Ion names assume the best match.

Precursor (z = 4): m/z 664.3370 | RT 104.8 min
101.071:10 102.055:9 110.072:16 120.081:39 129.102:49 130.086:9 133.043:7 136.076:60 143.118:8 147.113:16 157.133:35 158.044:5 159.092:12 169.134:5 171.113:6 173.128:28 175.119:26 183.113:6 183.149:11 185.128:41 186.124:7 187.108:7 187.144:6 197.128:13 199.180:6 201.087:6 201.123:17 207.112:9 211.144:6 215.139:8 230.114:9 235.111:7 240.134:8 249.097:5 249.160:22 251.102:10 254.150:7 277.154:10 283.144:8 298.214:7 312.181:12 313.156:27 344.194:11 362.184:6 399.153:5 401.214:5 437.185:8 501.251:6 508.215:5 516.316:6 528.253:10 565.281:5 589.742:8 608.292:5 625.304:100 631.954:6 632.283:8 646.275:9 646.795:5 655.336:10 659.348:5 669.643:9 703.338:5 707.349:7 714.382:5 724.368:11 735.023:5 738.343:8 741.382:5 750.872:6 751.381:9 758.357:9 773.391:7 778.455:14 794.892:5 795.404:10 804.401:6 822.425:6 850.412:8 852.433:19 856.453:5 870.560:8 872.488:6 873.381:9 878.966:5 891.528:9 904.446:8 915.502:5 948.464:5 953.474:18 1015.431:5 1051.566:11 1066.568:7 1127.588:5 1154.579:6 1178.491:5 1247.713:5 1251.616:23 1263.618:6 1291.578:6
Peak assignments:
- 102.055: imm E
- 110.072: imm H
- 136.076: imm Y
- 157.133: a2
- 175.119: y1
- 185.128: b2
- 230.114: internal-TGA
- 298.214: b3
- 312.181: y2
- 313.156: y5^2+
- 528.253: y4
- 625.304: y5
- 707.349: y6-17
- 724.368: y6
- 738.343: b13^2+
- 794.892: b14^2+
- 795.404: y7
- 852.433: y8
- 953.474: y9
- 1066.568: y10
Sequence: ALIPHC(triox)SEGKDLYILTGAVPSEHR
Match confidence: 75%
Other contenders: another sequence or form (prob. 25%)
Observed mass: 2653.319 Da

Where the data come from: The sample was sourced from Mus musculus. Sample details: genotype: wild type; material: lung; extract: integral membrane fraction (carbonate-extracted); time: adult. Proteolysis was carried out with trypsin.